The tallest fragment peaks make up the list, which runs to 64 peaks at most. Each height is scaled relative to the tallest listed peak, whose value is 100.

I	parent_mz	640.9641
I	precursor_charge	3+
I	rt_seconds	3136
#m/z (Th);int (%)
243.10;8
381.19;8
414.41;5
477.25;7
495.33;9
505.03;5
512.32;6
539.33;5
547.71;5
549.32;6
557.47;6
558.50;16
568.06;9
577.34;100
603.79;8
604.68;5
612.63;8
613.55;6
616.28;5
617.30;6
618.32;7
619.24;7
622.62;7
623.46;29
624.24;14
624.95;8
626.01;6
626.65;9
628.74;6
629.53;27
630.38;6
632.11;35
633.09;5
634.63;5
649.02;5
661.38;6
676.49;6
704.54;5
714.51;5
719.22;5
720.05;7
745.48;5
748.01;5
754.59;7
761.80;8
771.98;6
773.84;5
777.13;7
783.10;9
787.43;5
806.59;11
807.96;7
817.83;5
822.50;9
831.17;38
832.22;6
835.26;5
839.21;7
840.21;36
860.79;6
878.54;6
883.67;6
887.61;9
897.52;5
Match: NQPNMEISNSGDSWTIK
Confidence in the match: probable
Other contenders: n/a
Modifications: none
Chemical formula: C80H125N23O30S
Monoisotopic mass: 1919.8683 Da
Mass error: +1.1 ppm
Matched intensity: 20%
Backbone bonds with an ion: 2 of 16
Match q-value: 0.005
Measured neutral mass: 1919.870 Da
Order taken from the database: N1-Q2, P3-S10, G11-K17
Annotated peaks: [(806.59, "y7"), (840.21, "y15++"), (243.10, "b2"), (558.50, "b10++"), (495.33, "y9-H2O++"), (822.50, "b15-H2O++"), (831.17, "b15++ or y15-H2O++")]

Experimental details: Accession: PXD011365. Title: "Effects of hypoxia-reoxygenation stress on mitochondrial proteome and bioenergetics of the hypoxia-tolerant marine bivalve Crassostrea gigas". The sample was taken from Magallana gigas. The sample: material: gill mitochondria. The proteins were cleaved with trypsin. The fragments were produced by CID. Fragments were measured at unit resolution, so match them within 0.5 m/z.